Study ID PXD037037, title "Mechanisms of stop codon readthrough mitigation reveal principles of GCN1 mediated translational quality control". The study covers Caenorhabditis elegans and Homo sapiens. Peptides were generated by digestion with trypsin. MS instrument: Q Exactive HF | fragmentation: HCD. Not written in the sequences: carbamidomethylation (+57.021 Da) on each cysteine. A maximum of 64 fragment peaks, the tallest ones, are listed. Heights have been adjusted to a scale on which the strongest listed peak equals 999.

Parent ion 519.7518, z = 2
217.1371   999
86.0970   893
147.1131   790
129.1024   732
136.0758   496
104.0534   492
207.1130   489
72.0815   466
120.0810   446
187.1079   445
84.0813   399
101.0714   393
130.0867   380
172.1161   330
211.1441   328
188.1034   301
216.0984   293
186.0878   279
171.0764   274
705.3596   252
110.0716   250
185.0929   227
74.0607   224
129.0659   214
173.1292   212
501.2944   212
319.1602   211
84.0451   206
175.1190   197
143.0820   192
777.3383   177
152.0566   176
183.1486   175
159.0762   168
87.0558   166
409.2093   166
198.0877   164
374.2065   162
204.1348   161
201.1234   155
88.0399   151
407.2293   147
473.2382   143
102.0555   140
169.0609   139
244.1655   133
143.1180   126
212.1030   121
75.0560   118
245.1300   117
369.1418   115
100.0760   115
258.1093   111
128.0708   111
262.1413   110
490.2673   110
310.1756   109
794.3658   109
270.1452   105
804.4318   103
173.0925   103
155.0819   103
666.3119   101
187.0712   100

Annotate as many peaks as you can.
147.1131: y1 +K | 262.1413: y2 +D | 409.2093: y3 +F | 666.3119: y5 +EQ | 794.3658: y6 +Q | 245.1300: b2 +ML | 129.1024: y1-H2O | 130.0867: y1-NH3 | 777.3383: y6-NH3 | 217.1371: a2 | 84.0451: immonium E-H2O | 84.0813: immonium K-NH3 | 86.0970: immonium L/I | 88.0399: immonium D | 101.0714: immonium Q | 102.0555: immonium E | 104.0534: immonium M | 120.0810: immonium F

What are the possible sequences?
MLQEQFDK, very high

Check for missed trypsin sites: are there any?
Zero missed sites.

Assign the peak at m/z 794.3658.
The annotation at m/z 794.3658 is y6, which stands for the last 6 residues (QEQFDK), charge 1+.

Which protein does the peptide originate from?
SCP domain-containing protein (CELE_Y43F8C.5, Q9XWP2, Caenorhabditis elegans), residues 34 to 41.